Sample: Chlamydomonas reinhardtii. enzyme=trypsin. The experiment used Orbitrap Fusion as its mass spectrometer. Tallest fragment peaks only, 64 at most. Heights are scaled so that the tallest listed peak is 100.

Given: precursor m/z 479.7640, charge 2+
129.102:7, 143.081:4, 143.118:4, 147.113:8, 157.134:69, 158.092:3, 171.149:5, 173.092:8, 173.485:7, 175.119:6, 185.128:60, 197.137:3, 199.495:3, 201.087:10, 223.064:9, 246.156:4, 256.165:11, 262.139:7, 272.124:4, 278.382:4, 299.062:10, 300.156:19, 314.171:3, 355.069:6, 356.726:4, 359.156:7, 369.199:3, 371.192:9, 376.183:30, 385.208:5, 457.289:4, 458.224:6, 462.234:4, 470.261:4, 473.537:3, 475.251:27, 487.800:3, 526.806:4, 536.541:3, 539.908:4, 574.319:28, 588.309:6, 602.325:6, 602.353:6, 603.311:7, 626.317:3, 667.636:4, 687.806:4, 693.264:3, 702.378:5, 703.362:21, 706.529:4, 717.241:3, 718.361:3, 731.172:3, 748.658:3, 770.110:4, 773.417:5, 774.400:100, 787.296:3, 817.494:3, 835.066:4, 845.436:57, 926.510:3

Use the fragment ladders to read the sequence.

The precursor ion at m/z 479.7640 carries charge 2+, so its neutral mass is 957.513 Da.

y series (read from the C-terminus; start 19.018, water plus a proton):
y1 147.113: +128.095 = K
y2 262.139: +115.026 = D
y3 376.183: +114.044 = N
y4 475.251: +99.068 = V
y5 574.319: +99.068 = V
y6 703.362: +129.043 = E
y7 774.400: +71.038 = A
y8 845.436: +71.036 = A
Remaining mass between the last y ion and MH+: 113.08 = L/I

b ions, from the N-terminus, starting at a proton (1.007):
b2 185.128: +184.121 = a mass that would fit A + L/I
b3 256.165: +71.037 = A
b4 385.208: +129.043 = E

Peptide match IAAEVVNDK; calc. mass 957.513 Da. Note that the steps do not separate L from I.

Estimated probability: 99%
Fragment ions:
| m/z | ion |
|---|---|
| 129.102 | y1-H2O |
| 143.081 | int(AA) |
| 147.113 | y1 |
| 157.134 | a2 |
| 173.092 | int(AE-CO) |
| 185.128 | b2 |
| 201.087 | int(AE) |
| 256.165 | b3 |
| 262.139 | y2 |
| 272.124 | int(AAE) |
| 300.156 | int(AEV) |
| 359.156 | y3-NH3 |
| 371.192 | int(AAEV) |
| 376.183 | y3 |
| 385.208 | b4 |
| 458.224 | y4-NH3 |
| 475.251 | y4 |
| 574.319 | y5 |
| 703.362 | y6 |
| 774.400 | y7 |
| 845.436 | y8 |